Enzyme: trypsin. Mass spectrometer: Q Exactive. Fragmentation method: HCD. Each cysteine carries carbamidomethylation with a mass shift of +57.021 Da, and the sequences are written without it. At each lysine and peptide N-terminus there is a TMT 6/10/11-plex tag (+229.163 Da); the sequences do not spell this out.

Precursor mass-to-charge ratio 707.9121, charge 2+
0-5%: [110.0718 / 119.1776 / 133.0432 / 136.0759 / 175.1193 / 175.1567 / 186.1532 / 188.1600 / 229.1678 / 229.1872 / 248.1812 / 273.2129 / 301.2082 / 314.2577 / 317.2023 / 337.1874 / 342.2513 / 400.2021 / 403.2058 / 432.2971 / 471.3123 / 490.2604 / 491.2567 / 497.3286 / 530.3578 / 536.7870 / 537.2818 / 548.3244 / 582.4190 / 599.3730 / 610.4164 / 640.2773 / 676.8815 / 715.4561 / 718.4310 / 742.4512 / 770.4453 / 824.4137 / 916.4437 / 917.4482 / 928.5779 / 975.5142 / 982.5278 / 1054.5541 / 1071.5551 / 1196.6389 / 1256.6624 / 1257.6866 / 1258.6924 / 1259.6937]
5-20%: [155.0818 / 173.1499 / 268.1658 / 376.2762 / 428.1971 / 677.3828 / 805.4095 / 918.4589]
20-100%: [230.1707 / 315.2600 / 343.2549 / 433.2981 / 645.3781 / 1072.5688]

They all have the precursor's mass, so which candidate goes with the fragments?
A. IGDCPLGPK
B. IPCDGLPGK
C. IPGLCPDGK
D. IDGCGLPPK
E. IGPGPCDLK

Option C.

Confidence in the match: 99%
Fragment annotation: immonium C(cam) = 133.0432, int. PG = 155.0818, cleaved tag = 230.1707, int. PGL = 268.1658, a1 = 315.2600, b1 = 343.2549, y1 = 376.2762, y5++ = 403.2058, int. PGLC = 428.1971, y2 = 433.2981, b3 = 497.3286, y8++ = 536.7870, y3 = 548.3244, a4 = 582.4190, b4 = 610.4164, int. PGLCPD = 640.2773, y4 = 645.3781, a5 = 742.4512, b5 = 770.4453, y5 = 805.4095, y7 = 975.5142, b7 = 982.5278, y8-H2O = 1054.5541, y8 = 1072.5688